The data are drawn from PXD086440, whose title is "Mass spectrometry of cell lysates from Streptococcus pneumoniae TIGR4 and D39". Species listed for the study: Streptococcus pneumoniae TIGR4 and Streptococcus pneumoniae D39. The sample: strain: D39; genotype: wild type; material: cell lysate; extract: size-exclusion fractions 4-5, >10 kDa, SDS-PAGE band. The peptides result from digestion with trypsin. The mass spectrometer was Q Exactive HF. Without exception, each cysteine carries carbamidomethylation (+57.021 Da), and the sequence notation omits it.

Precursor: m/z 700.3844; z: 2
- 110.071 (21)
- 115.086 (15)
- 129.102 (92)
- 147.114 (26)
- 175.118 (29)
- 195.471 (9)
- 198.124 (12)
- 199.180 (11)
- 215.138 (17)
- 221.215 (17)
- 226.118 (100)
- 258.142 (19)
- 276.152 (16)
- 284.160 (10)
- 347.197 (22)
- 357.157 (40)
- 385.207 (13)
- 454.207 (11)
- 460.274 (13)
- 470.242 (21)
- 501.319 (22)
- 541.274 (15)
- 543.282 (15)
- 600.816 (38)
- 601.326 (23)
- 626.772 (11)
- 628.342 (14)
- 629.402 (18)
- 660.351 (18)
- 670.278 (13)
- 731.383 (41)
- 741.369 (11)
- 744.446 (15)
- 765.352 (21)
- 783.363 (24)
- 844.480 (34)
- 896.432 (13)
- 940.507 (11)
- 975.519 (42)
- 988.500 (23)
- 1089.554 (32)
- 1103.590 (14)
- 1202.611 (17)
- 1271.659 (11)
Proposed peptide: KAPQMIAAELAEK [near certain]
Modified residues: none
Monoisotopic mass: 1398.7541 Da
Mass error: +0.1 ppm
Explained intensity: 48%
Bonds covered: 11 of 12
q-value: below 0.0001
Protein: Arginine--tRNA ligase (argS, Q04I94)
Residues: 51-63
Organism: Streptococcus pneumoniae
Measured neutral mass: 1398.754 Da
Residues whose order the peaks leave open: A8-E9
Fragment assignments:
147.11: y1
276.15: y2
347.20: y3
460.27: y4
660.35: y6
731.38: y7
844.48: y8
975.52: y9
1103.59: y10
600.82: y11(2+)
1271.66: y12
940.51: b9
129.10: y1-H2O
258.14: y2-H2O
543.28: y10-H2O(2+)
357.16: int PQM
385.21: int IAAE
470.24: int PQMI
Likely interfering peptide: GSEAHSTIILTDEDKNVLR (3+), giving y1 175.12, b7 670.28, b8 783.36, y8 988.50, y9 1089.55